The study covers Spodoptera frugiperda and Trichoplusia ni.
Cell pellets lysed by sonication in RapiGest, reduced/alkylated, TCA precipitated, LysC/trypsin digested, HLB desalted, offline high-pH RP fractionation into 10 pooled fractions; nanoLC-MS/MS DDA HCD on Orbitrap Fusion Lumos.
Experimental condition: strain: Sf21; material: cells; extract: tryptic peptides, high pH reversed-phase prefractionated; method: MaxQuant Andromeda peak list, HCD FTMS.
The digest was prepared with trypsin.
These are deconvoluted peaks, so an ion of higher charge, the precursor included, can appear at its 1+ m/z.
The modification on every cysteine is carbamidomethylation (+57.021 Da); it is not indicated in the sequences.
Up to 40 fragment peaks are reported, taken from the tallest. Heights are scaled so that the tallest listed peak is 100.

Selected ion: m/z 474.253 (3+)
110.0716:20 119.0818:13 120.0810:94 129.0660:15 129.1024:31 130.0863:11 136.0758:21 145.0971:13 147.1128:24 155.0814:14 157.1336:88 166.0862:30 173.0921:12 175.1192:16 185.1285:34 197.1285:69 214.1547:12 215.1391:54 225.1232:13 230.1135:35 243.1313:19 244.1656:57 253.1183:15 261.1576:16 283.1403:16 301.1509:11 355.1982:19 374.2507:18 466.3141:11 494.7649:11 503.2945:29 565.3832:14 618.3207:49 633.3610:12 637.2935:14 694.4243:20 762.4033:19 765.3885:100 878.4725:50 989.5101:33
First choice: ELATQIFDEARK (firm, 99%)
PTMs: none
Molecular formula: C62H101N17O21
Monoisotopic mass: 1419.7358 Da
Intensity explained: 66%
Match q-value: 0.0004
Neutral mass: 1419.737 Da
Residues whose order the peaks leave open: E1-L2, A3-Q5, A10-R11
Peak labels:
147.1128 y1+
374.2507 y3+
503.2945 y4+
618.3207 y5+
765.3885 y6+
878.4725 y7+
243.1313 b2+
129.1024 y1-H2O+
130.0863 y1-NH3+
301.1509 y5-NH3++
989.5101 y8-NH3+
494.7649 y8-H2O++
225.1232 b2-H2O+
215.1391 a2+
145.0971 internal AT-CO
155.0814 internal AT-H2O
157.1336 internal LA-CO
173.0921 internal AT
185.1285 internal LA
230.1135 internal TQ
261.1576 internal IF
120.0810 immonium F